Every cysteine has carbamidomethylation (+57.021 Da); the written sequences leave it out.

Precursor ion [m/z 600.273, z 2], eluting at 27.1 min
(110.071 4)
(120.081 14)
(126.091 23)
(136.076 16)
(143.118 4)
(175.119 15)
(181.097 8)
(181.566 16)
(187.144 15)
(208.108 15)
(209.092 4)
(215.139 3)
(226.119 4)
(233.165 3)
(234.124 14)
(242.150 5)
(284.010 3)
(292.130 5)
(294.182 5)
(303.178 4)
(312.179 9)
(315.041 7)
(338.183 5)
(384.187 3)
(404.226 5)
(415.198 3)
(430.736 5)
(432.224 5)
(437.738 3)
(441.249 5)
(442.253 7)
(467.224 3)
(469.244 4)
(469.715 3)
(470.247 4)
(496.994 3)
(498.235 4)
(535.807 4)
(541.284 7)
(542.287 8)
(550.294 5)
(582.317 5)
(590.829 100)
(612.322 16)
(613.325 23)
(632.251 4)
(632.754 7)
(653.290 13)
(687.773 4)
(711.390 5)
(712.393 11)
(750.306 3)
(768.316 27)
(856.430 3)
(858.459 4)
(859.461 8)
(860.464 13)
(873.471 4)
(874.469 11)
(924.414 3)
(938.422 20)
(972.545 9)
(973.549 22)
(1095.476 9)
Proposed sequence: NFK[Acetyl]DGEEYR, probability 99%
Modified residues: acetylation on K3 | Elemental formula: C52H74N14O19 | Calculated mass: 1198.5255 Da | Bond coverage: 6 of 8 | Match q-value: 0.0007 | From protein: Bud site selection protein 4 (BUD4, P47136) | Taxon: Saccharomyces cerevisiae
Peak assignments:
(110.071 4) (n/a)
(120.081 14) (F immonium)
(126.091 23) (K(ac)-17 immonium)
(136.076 16) (Y immonium)
(143.118 4) (K(ac) immonium)
(175.119 15) (y1)
(181.097 8) (n/a)
(181.566 16) (n/a)
(187.144 15) (n/a)
(208.108 15) (n/a)
(209.092 4) (n/a)
(215.139 3) (n/a)
(226.119 4) (n/a)
(233.165 3) (n/a)
(234.124 14) (a2)
(242.150 5) (n/a)
(284.010 3) (n/a)
(292.130 5) (n/a)
(294.182 5) (n/a)
(303.178 4) (n/a)
(312.179 9) (n/a)
(315.041 7) (n/a)
(338.183 5) (y2)
(384.187 3) (n/a)
(404.226 5) (a3)
(415.198 3) (b3-17)
(430.736 5) (n/a)
(432.224 5) (b3)
(437.738 3) (n/a)
(441.249 5) (n/a)
(442.253 7) (n/a)
(467.224 3) (y3)
(469.244 4) (n/a)
(469.715 3) (y7^2+)
(470.247 4) (n/a)
(496.994 3) (n/a)
(498.235 4) (n/a)
(535.807 4) (n/a)
(541.284 7) (n/a)
(542.287 8) (n/a)
(550.294 5) (n/a)
(582.317 5) (n/a)
(590.829 100) (n/a)
(612.322 16) (n/a)
(613.325 23) (n/a)
(632.251 4) (n/a)
(632.754 7) (n/a)
(653.290 13) (y5)
(687.773 4) (n/a)
(711.390 5) (n/a)
(712.393 11) (n/a)
(750.306 3) (y6-18)
(768.316 27) (y6)
(856.430 3) (n/a)
(858.459 4) (n/a)
(859.461 8) (n/a)
(860.464 13) (n/a)
(873.471 4) (n/a)
(874.469 11) (n/a)
(924.414 3) (n/a)
(938.422 20) (y7)
(972.545 9) (n/a)
(973.549 22) (n/a)
(1095.476 9) (n/a)

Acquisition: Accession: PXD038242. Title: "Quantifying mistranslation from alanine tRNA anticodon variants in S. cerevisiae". This sample is of Saccharomyces cerevisiae origin. Conditions of this sample: material: cells; medium: medium lacking leucine and uracil. The peptides result from digestion with trypsin. Fragmentation: HCD; instrument: Orbitrap Eclipse.